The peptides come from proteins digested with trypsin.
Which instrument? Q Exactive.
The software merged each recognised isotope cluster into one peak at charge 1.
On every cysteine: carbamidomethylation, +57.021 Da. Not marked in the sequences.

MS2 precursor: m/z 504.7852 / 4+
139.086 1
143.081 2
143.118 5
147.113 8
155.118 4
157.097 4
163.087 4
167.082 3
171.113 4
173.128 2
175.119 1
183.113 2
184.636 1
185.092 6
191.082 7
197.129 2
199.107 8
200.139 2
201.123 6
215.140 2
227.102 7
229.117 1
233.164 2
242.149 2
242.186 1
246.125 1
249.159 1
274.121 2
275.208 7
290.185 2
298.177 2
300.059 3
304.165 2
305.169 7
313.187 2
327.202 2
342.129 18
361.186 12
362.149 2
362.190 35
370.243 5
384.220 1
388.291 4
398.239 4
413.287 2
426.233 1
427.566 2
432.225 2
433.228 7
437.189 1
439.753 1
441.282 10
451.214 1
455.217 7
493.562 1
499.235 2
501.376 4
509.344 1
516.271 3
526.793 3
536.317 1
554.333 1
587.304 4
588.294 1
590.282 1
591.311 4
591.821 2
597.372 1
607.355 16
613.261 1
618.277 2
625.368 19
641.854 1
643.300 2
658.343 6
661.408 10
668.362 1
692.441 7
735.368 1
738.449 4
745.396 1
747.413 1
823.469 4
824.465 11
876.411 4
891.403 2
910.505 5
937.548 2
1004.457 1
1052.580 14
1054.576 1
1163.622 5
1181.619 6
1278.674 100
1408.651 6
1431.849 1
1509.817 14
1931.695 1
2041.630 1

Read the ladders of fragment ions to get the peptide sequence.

The precursor appears at m/z 504.7852 with charge 4+; its neutral mass is 2015.112 Da.

Reading the y ions from the C-terminus, with water plus a proton (19.018) as the start:
y1 147.113: +128.095 = K
y2 275.208: +128.095 = K
y3 388.291: +113.083 = L/I
y4 501.376: +113.085 = L/I
y5 661.408: +160.032 = C(+57.02)
y6 824.465: +163.057 = Y
y7 937.548: +113.083 = L/I
y8 1052.580: +115.032 = D
y9 1181.619: +129.039 = E
y10 1278.674: +97.055 = P
From the last y ion to the intact peptide (MH+): 737.44 = residues left unassigned

Take a proton (1.007) as the start and read the b series from the N-terminus:
b2 200.139: +199.132 = perhaps A + K (order unknown)
b4 370.243: +170.104 = perhaps A + V, or G + L/I (order unknown)
b5 441.282: +71.039 = A
b7 625.368: +184.086 = perhaps P + S (order unknown)
b8 738.449: +113.081 = L/I

That gives [199.132 Da][170.104 Da]A[184.086 Da]LPEDLYCLLKK; these steps do not settle the rest. Mass does not tell L from I, so L stands for either.

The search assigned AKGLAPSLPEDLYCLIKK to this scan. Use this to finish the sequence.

199.132 Da is AK, whose residues add up to 199.132.
170.104 Da is GL, whose residues add up to 170.106.
184.086 Da is PS, whose residues add up to 184.085.
Its calculated mass is 2015.113 Da, and the precursor gives 2015.112.

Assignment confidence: 99%
Fragment assignments: 147.113 [y1], 275.208 [y2], 388.291 [y3], 501.376 [y4], 661.408 [y5], 824.465 [y6], 937.548 [y7], 1052.580 [y8], 526.793 [y8^2+], 1181.619 [y9], 591.311 [y9^2+], 1278.674 [y10], 200.139 [b2], 370.243 [b4], 441.282 [b5], 625.368 [b7], 313.187 [b7^2+], 738.449 [b8], 1163.622 [y9-18], 183.113 [b2-17], 607.355 [b7-18], 413.287 [a5], 597.372 [a7], 143.118 [internal GL-28], 157.097 [internal PS-28], 167.082 [internal PS-18], 171.113 [internal GL], 173.128 [internal SL-28], 185.092 [internal PS], 199.107 [internal PE-28], 201.123 [internal SL], 227.102 [internal PE], 229.117 [internal DL], 242.149 [internal GLA], 242.186 [internal IK], 246.125 [internal CL-28], 274.121 [internal CL], 298.177 [internal PSL], 342.129 [internal PED], 437.189 [internal LYC], 618.277 [internal PEDLY]